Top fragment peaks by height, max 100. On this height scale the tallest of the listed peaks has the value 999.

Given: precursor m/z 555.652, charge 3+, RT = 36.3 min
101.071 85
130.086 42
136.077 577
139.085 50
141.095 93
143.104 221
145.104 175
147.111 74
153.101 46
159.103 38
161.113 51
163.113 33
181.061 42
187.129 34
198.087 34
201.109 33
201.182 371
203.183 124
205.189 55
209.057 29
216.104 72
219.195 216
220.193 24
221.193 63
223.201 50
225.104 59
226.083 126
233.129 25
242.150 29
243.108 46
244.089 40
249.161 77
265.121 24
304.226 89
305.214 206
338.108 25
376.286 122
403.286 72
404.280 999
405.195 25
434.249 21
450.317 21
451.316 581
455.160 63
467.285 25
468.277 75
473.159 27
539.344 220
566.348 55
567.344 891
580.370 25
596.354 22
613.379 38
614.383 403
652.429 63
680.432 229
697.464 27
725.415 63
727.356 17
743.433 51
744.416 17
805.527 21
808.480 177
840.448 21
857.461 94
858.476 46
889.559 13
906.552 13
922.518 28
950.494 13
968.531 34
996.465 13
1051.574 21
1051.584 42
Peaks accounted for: {"101.071": "imm. Q", "136.077": "imm. Y", "242.150": "internal LQ", "243.108": "internal QN", "305.214": "tag ion", "376.286": "a(1)", "404.280": "b(1)", "451.316": "y(1)", "539.344": "a(2)", "567.344": "b(2)", "614.383": "y(2)", "652.429": "a(3)", "680.432": "b(3)", "725.415": "y(3)-H2O", "743.433": "y(3)", "808.480": "b(4)", "840.448": "y(4)-NH3", "857.461": "y(4)", "922.518": "b(5)", "1051.574": "b(6)"}
Proposed sequence: [+304.2054]-VYLQNEYK[+304.2054] [0.99]
Mods: an iTRAQ 8-plex tag on the N-terminus and an iTRAQ 8-plex tag on K8
Elemental formula: C63[13C]14H121N17[15N]2O21
Theoretical neutral mass: 1663.9395 Da
Intensity explained: 61%
Source protein: Leucine-rich PPR motif-containing protein, mitochondrial (LRPPRC, P42704)
Taxon: Homo sapiens
Neutral mass: 1663.934 Da

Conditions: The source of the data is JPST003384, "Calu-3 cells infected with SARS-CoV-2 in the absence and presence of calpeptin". Material from Homo sapiens was analysed. Sample details: strain: Calu-3; material: cells. Proteins were proteolysed with trypsin. Acquisition instrument: TripleTOF 5600.